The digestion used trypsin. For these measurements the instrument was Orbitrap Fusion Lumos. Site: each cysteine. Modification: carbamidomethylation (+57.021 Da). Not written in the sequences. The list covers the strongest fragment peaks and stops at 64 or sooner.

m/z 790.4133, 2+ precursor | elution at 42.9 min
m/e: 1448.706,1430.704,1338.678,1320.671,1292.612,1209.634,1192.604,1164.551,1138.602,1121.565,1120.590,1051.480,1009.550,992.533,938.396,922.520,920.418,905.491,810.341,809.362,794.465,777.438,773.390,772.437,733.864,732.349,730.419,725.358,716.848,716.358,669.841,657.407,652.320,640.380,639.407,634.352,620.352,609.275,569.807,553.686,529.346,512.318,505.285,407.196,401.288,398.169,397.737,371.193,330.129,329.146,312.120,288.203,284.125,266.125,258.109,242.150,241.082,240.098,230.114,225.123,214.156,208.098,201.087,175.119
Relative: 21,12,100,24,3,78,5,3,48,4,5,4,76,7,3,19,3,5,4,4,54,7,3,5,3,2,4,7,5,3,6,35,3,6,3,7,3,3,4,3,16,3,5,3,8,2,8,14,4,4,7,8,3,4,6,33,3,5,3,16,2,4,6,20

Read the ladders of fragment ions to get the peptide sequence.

A precursor at m/z 790.4133 with charge 2+ means a neutral mass of 1578.812 Da.

y ladder from the C-terminus, baseline water + proton = 19.018:
y1 175.119: +156.101 = R
y2 288.203: +113.084 = L/I
y3 401.288: +113.085 = L/I
y4 529.346: +128.058 = Q
y5 657.407: +128.061 = Q
y6 794.465: +137.058 = H
y7 922.520: +128.055 = Q
y8 1009.550: +87.030 = S
y9 1138.602: +129.052 = E
y10 1209.634: +71.032 = A
y11 1338.678: +129.044 = E
From the last y ion to the intact peptide (MH+): 241.14 = perhaps L/I + Q (order unknown)

b ions in order from the N-terminus, measured from a proton (1.007):
b2 242.150: +241.143 = perhaps L/I + Q (order unknown)
b3 371.193: +129.043 = E
b? 1051.480: +680.287 = residues not identified by this step
b? 1292.612: +241.132 = perhaps L/I + Q (order unknown)
From the last b ion to the whole peptide (MH+ - H2O): 269.20 = perhaps L/I + R (order unknown)

So far the sequence reads (241.143 Da)EAESQHQQLLR, with masses in place of the unread parts. Read L as L or I.

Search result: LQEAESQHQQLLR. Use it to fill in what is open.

Gap 241.143 -> LQ (241.143)
Total: 1578.811 Da calculated, 1578.812 Da from the precursor.

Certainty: 99%
Explained peaks: 1338.678: y11, 1209.634: y10, 1009.550: y8, 794.465: y6, 1138.602: y9, 657.407: y5, 242.150: b2, 1320.671: y11-H2O, 1448.706: y12-H2O, 175.119: y1, 922.520: y7, 225.123: b2-NH3, 529.346: y4, 371.193: b3, 401.288: y3, 397.737: y6²⁺, 288.203: y2, 725.358: y12-NH3²⁺, 312.120: internal EAE-H2O, 992.533: y8-NH3, 777.438: y6-NH3, 258.109: internal QE, 201.087: internal EA, 640.380: y5-NH3, 669.841: y11²⁺, 505.285: y8²⁺, 1192.604: y10-NH3, 1120.590: y9-H2O, 905.491: y7-NH3, 240.098: internal QE-H2O, 329.146: internal QEA, 1051.480: b9, 266.125: internal QH, 330.129: internal EAE, 1121.565: y9-NH3, 569.807: y9²⁺, 733.864: y12²⁺, 1292.612: b11, 512.318: y4-NH3, 230.114: internal QE-CO, 214.156: a2